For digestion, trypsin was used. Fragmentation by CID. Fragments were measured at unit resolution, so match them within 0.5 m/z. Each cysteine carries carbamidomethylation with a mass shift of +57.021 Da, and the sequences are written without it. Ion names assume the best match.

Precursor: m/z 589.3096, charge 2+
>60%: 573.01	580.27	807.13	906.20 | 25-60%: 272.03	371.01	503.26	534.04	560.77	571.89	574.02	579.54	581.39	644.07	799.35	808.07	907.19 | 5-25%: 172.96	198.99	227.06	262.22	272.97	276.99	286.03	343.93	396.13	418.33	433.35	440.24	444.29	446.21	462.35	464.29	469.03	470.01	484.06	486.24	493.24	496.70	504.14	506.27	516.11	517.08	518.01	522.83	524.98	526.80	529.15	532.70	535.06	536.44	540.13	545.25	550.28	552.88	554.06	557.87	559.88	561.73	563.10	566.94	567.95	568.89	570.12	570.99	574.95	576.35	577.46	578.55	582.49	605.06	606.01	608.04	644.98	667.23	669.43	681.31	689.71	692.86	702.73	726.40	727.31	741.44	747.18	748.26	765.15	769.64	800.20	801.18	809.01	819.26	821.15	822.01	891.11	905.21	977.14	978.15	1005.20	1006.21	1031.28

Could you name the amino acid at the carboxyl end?
The residue is lysine (K).

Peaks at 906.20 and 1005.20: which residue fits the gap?
The two peaks differ by 99.00; this matches valine (V), residue mass 99.07.

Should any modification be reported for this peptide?
No modification to report.

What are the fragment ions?
m/z 573.01: y5
m/z 644.07: y6
m/z 807.13: y7
m/z 906.20: y8
m/z 1005.20: y9
m/z 503.26: y9++
m/z 172.96: b2
m/z 272.03: b3
m/z 371.01: b4
m/z 534.04: b5
m/z 605.06: b6
m/z 1031.28: b10
m/z 580.27: prec-H2O++
m/z 535.06: b5 isotope
m/z 574.02: y5 isotope
m/z 644.98: y6 isotope
m/z 808.07: y7 isotope
m/z 907.19: y8 isotope

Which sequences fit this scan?
TAVVYAPVDDK
Est. probability: 0.99
Alternatives: none

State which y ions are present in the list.
y5, y6, y7, y8 and y9.

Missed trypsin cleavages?
No, none.

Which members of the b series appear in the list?
b2, b3, b4, b5, b6 and b10.